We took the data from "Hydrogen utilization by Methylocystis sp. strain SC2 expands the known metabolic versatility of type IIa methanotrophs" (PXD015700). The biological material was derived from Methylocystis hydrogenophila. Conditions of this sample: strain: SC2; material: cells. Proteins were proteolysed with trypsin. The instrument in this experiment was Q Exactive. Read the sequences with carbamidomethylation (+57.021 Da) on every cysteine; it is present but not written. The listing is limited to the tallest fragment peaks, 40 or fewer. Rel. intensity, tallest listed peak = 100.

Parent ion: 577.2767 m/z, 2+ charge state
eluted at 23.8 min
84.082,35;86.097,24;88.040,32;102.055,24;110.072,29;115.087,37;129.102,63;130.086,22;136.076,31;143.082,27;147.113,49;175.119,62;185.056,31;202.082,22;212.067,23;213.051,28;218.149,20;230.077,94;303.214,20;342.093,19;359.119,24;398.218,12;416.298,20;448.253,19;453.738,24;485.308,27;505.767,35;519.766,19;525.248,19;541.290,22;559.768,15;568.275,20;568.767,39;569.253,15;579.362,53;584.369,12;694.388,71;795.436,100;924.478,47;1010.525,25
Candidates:
1. DNETDYIKR | firm, 99%
Chemical formula: C48H76N14O19 | Calculated monoisotopic mass: 1152.5411 Da | Precursor error: -2.0 ppm | Share of listed intensity explained: 64% | Bonds covered: 8 of 8 | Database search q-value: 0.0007 | Order taken from the database: none
Peak assignments:
| m/z | ion |
|---|---|
| 795.436 | y6 |
| 230.077 | b2 |
| 694.388 | y5 |
| 175.119 | y1 |
| 579.362 | y4 |
| 924.478 | y7 |
| 568.767 | p-NH3 2+ |
| 84.082 | K-NH3 immonium |
| 88.040 | a1 |
| 136.076 | Y immonium |
| 213.051 | b2-NH3 |
| 102.055 | E immonium |
| 453.738 | y7-H2O 2+ |
| 86.097 | L/I immonium |
| 359.119 | b3 |
| 212.067 | b2-H2O |
| 202.082 | a2 |
| 568.275 | p-H2O 2+ |
| 416.298 | y3 |
| 303.214 | y2 |
| 519.766 | y8 2+ |
| 342.093 | b3-NH3 |
| 398.218 | y6 2+ |